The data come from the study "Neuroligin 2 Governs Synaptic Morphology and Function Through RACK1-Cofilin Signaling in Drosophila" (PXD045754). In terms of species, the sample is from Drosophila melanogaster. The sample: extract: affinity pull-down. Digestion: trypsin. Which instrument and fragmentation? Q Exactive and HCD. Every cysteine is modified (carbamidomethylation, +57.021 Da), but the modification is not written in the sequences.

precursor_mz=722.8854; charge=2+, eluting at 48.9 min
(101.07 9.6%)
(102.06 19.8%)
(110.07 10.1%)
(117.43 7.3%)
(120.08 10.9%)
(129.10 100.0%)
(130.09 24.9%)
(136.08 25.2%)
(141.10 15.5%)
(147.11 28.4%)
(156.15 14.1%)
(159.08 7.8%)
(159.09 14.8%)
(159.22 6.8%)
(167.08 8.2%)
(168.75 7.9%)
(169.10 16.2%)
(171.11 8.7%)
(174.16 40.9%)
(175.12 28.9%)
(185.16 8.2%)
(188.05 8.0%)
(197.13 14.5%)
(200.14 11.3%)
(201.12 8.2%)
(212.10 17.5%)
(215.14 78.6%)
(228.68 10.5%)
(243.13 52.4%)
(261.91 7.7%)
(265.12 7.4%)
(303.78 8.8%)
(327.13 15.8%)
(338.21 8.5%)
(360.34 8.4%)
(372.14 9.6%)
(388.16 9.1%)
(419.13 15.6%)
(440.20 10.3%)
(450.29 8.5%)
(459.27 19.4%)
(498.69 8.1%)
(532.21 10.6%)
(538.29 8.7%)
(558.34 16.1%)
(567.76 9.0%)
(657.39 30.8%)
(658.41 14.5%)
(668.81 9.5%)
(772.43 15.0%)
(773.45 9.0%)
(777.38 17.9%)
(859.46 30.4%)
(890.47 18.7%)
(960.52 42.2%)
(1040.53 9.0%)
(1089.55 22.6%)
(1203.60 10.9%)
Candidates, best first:
* ELLETSDVVGNIR, 99%
Modifications: none
Calculated monoisotopic mass: 1443.7569 Da
Mass error: -0.5 ppm
Intensity explained: 33%
Cleavages seen: 8 of 12
Identified fragments:
y1: 175.12
y4: 459.27
y5: 558.34
y7: 772.43
y8: 859.46
y9: 960.52
y10: 1089.55
b2: 243.13
b3-H2O: 338.21
a1: 102.06
a2: 215.14